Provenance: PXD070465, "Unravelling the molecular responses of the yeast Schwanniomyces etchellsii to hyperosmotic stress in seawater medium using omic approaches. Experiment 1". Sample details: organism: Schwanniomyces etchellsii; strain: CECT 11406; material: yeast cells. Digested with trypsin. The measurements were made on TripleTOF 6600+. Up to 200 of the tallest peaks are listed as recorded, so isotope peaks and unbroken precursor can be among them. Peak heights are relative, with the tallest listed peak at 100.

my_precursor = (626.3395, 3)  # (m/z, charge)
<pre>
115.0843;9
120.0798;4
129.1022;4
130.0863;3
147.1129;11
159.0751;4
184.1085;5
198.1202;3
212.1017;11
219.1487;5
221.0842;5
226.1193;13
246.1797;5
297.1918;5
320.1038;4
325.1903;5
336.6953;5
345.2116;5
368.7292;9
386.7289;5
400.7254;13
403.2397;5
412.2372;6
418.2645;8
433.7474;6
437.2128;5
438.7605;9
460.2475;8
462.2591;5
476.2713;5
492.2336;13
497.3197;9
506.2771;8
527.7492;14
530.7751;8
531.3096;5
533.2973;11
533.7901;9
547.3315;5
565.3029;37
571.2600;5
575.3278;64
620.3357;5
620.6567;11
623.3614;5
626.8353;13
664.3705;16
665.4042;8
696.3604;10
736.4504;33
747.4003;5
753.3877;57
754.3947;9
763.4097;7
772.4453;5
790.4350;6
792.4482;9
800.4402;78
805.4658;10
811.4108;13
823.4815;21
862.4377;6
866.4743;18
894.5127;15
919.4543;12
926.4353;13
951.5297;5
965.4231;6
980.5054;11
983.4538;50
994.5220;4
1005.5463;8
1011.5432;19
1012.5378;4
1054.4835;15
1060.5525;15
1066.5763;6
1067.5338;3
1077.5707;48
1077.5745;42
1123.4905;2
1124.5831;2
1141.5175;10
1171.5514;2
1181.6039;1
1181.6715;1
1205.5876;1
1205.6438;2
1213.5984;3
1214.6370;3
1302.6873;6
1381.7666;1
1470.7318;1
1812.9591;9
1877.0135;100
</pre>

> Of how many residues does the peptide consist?
The peptide is 17 residues long.

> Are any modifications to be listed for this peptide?
No reportable modification.

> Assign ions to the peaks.
m/z 147.1129: y1
m/z 533.2973: y5
m/z 696.3604: y6
m/z 753.3877: y7
m/z 866.4743: y8
m/z 433.7474: y8^2+
m/z 980.5054: y9
m/z 1077.5707: y10
m/z 1205.6438: y11
m/z 1302.6873: y12
m/z 575.3278: b5
m/z 336.6953: b6^2+
m/z 800.4402: b7
m/z 400.7254: b7^2+
m/z 1011.5432: b9
m/z 506.2771: b9^2+
m/z 129.1022: y1-18
m/z 130.0863: y1-17
m/z 1060.5525: y10-17
m/z 530.7751: y10-17^2+
m/z 994.5220: b9-17
m/z 1470.7318: b14-18
m/z 547.3315: a5
m/z 772.4453: a7
m/z 620.3357: prec-18^3+
m/z 620.6567: prec-17^3+
m/z 1877.0135: prec
m/z 325.1903: int(PNI)
m/z 437.2128: int(PQPN)
m/z 120.0798: imm(F)
m/z 754.3947: y7 isotope
m/z 1012.5378: b9 isotope

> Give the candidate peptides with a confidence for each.
FRGTIPQPNIGYGSNKK
Conf.: 99%